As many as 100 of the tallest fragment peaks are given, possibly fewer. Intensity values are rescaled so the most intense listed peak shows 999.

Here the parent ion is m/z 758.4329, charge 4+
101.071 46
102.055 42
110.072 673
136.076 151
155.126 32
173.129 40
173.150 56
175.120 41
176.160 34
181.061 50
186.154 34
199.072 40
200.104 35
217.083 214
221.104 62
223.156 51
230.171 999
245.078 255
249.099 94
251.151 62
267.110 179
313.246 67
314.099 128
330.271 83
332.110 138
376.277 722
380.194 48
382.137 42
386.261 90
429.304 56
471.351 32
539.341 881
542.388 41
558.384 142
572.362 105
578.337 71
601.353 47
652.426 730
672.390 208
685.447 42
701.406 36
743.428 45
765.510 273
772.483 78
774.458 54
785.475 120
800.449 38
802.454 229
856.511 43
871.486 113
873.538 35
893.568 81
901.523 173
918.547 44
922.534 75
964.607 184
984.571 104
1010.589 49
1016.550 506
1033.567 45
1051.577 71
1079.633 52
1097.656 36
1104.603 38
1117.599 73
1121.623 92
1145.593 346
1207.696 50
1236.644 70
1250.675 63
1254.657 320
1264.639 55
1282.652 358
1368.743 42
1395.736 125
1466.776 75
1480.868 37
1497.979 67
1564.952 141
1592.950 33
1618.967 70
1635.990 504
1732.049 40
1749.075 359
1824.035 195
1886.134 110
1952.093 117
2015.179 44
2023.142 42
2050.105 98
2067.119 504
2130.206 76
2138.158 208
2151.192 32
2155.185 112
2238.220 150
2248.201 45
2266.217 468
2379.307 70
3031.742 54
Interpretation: DESLK(+229.16)VDEHLAK(+229.16)QDAQILYK(+229.16)
Assignment confidence: secure, 99%
Modifications: a TMT 6/10/11-plex tag on K5, a TMT 6/10/11-plex tag on K12 and a TMT 6/10/11-plex tag on K20
Matched intensity: 84%
Backbone bonds with an ion: 17 of 19
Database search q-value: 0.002
Source protein: Annexin A3 (ANXA3, P12429)
Protein positions: 165-184
Neutral mass: 3029.702 Da
Order not shown by the fragments: D1-E2, L4-K5
Annotated peaks: 376.277 = y1 +K(+229.16), 539.341 = y2 +Y, 652.426 = y3 +L, 765.510 = y4 +I, 893.568 = y5 +Q, 964.607 = y6 +A, 1079.633 = y7 +D, 1207.696 = y8 +Q, 1564.952 = y9 +K(+229.16), 1635.990 = y10 +A, 1749.075 = y11 +L, 1886.134 = y12 +H, 2015.179 = y13 +E, 2130.206 = y14 +D, 245.078 = b2 +DE, 332.110 = b3 +S, 802.454 = b5 +LK(+229.16), 901.523 = b6 +V, 1016.550 = b7 +D, 1145.593 = b8 +E, 1282.652 = b9 +H, 1395.736 = b10 +L, 1466.776 = b11 +A, 1824.035 = b12 +K(+229.16), 1952.093 = b13 +Q, 2067.119 = b14 +D, 2138.158 = b15 +A, 2266.217 = b16 +Q, 2379.307 = b17 +I, 1618.967 = y10-NH3, 1732.049 = y11-NH3, 314.099 = b3-H2O, 1264.639 = b9-H2O, 2050.105 = b14-NH3, 2248.201 = b16-H2O, 217.083 = a2, 774.458 = a5, 1117.599 = a8, 1254.657 = a9, 2238.220 = a16, 200.104 = AQ internal, 223.156 = HL-CO internal, 249.099 = EH-H2O internal, 251.151 = HL internal, 267.110 = EH internal, 380.194 = EHL internal, 382.137 = DEH internal, 429.304 = AK(+229.16) internal, 471.351 = LK(+229.16) internal, 542.388 = LAK(+229.16) internal, 558.384 = SLK(+229.16) internal, 572.362 = K(+229.16)VD internal, 601.353 = K(+229.16)QD internal, 672.390 = AK(+229.16)QD internal, 685.447 = LK(+229.16)VD internal, 701.406 = K(+229.16)VDE internal, 101.071 = imm Q, 102.055 = imm E, 110.072 = imm H, 136.076 = imm Y, 230.171 = whole tag

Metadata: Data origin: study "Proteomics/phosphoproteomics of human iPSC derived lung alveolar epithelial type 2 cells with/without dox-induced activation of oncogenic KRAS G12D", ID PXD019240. The sample was obtained from Homo sapiens. Sample conditions: strain: iPSC line with NKX2-1 GFP and SFTPC tdTomato reporters; material: iPSC-derived alveolar epithelial type 2 cells; genotype: doxycycline-inducible KRAS G12D in AAVS1; extract: whole proteome; tmt mix: doxycycline vs vehicle. For digestion, trypsin was used. Analysis was carried out on Q Exactive HF-X. Charge deconvolution was applied to those fragments whose charge was readable.